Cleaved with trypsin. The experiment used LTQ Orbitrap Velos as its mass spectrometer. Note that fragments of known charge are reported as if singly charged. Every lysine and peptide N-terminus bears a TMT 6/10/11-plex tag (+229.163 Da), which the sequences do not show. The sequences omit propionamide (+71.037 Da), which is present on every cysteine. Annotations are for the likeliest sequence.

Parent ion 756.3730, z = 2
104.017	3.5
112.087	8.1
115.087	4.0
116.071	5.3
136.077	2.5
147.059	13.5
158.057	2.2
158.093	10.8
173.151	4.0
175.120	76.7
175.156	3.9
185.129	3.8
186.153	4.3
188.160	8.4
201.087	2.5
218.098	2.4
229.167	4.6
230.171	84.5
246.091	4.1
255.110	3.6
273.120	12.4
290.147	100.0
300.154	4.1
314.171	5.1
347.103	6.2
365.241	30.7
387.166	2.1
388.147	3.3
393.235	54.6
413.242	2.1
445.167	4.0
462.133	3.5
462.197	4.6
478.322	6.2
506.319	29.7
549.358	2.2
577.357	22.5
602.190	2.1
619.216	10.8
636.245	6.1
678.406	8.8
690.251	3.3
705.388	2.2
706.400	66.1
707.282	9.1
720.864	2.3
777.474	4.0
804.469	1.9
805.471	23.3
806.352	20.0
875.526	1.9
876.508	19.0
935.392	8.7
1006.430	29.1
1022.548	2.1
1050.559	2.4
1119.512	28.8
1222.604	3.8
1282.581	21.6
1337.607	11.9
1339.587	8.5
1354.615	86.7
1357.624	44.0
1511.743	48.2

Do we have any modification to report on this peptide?
No, there is none to report.

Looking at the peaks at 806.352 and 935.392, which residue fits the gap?
A gap of 129.040 fits glutamate (E), residue mass 129.043.

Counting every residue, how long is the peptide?
A total of 11 residues.

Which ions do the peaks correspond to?
175.12 y1 +R
290.15 y2 +D
462.20 y4 +GD
636.25 y5 +C
707.28 y6 +A
806.35 y7 +V
935.39 y8 +E
1006.43 y9 +A
1119.51 y10 +L
393.24 b1 +Y
506.32 b2 +L
577.36 b3 +A
706.40 b4 +E
805.47 b5 +V
876.51 b6 +A
1050.56 b7 +C
1222.60 b9 +GD
158.09 y1-NH3
273.12 y2-NH3
387.17 y3-H2O
388.15 y3-NH3
445.17 y4-NH3
619.22 y5-NH3
690.25 y6-NH3
365.24 a1
478.32 a2
549.36 a3
678.41 a4
777.47 a5
1511.74 parent
185.13 internal LA
201.09 internal AE
218.10 internal AC-CO
246.09 internal AC
300.15 internal AEV
314.17 internal LAE
347.10 internal CGD
413.24 internal LAEV
462.13 internal CGDD
112.09 imm(R-NH3)
136.08 imm(Y)
230.17 tag ion

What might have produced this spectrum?
YLAEVACGDDR (almost certain)

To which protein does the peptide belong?
14-3-3 protein theta (Ywhaq, P68254), residues 128 to 138.

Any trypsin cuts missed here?
Zero missed sites.

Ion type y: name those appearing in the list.
y1, y2, y4, y5, y6, y7, y8, y9 and y10.